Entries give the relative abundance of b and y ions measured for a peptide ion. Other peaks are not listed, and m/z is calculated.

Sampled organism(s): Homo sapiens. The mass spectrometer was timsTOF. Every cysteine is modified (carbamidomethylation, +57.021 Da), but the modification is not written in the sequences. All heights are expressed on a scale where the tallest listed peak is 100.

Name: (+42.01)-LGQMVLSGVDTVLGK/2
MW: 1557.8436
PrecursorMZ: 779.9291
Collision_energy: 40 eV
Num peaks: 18
317.218 39 y3+
341.182 62 b3+
416.287 36 y4+
472.222 100 b4+
517.334 20 y5+
571.291 72 b5+
632.361 19 y6+
684.375 43 b6+
731.430 13 y7+
771.407 43 b7+
788.451 41 y8+
828.428 28 b8+
875.483 55 y9+
927.497 17 b9+
988.567 85 y10+
1087.636 22 y11+
1143.571 16 b11+
1218.676 20 y12+

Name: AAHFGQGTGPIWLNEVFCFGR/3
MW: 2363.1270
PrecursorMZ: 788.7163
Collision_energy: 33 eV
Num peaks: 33
232.140 57 y2+
280.140 27 b3+
343.658 71 y5++
379.209 49 y3+
427.209 40 b4+
462.720 28 b10++
514.735 44 y8++
519.262 65 b11++
539.240 38 y4+
571.277 55 y9++
612.289 19 b6+
612.301 59 b12++
664.316 33 y10++
668.844 100 b13++
669.310 36 b7+
686.308 36 y5+
725.865 42 b14++
769.385 54 y12++
770.358 25 b8+
785.376 98 y6+
790.386 54 b15++
797.895 29 y13++
827.379 22 b9+
839.920 78 b16++
913.455 35 b17++
914.419 24 y7+
1028.462 35 y8+
1037.516 28 b11+
1095.515 24 b20++
1141.546 45 y9+
1223.596 23 b12+
1327.625 20 y10+
1336.680 33 b13+

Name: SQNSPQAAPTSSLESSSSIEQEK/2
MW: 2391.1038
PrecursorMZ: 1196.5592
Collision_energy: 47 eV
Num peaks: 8
417.173 41 b4+
514.226 47 b5+
533.257 72 y4+
713.321 100 b7+
784.358 87 b8+
907.437 72 y8+
1608.760 64 y15+
1679.797 49 y16+

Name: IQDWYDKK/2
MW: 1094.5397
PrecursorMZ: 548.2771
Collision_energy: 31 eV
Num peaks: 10
275.208 65 y2+
357.177 38 b3+
390.235 26 y3+
543.256 36 b4+
553.298 49 y4+
739.377 100 y5+
821.346 52 b6+
854.404 70 y6+
949.441 41 b7+
982.463 90 y7+

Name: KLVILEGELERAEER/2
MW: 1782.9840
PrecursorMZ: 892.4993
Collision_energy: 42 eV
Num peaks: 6
660.342 100 y5+
696.465 30 b6+
902.469 75 y7+
1217.576 46 y10+
1480.837 34 b13+
1609.880 35 b14+

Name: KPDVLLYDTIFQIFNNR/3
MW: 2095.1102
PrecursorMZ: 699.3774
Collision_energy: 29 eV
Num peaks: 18
403.205 75 y3+
440.250 23 b4+
469.746 39 y7++
523.282 17 b9++
550.273 54 y4+
579.824 70 b10++
653.358 63 b11++
663.357 100 y5+
666.419 26 b6+
717.387 55 b12++
773.929 38 b13++
791.416 48 y6+
829.482 21 b7+
938.484 76 y7+
944.509 33 b8+
1045.556 45 b9+
1158.641 23 b10+
1305.709 34 b11+

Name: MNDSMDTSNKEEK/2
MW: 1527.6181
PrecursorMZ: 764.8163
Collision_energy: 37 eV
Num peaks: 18
246.091 34 b2+
361.118 42 b3+
405.198 72 y3+
448.150 52 b4+
533.293 76 y4+
579.190 86 b5+
647.336 47 y5+
694.217 100 b6+
734.368 99 y6+
795.265 63 b7+
835.416 97 y7+
950.443 43 y8+
1081.483 67 y9+
1168.515 62 y10+
1253.477 76 b11+
1283.542 20 y11+
1382.520 34 b12+
1397.585 28 y12+

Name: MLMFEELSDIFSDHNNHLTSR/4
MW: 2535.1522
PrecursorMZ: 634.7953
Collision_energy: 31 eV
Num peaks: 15
476.283 29 y4+
590.776 70 y10++
664.311 49 y11++
720.853 32 y12++
778.366 100 y13++
781.326 18 b6+
821.882 38 y14++
841.427 79 y7+
878.424 55 y15++
942.945 62 y16++
978.486 20 y8+
981.442 28 b8+
1007.467 43 y17++
1081.001 24 y18++
1327.614 49 y11+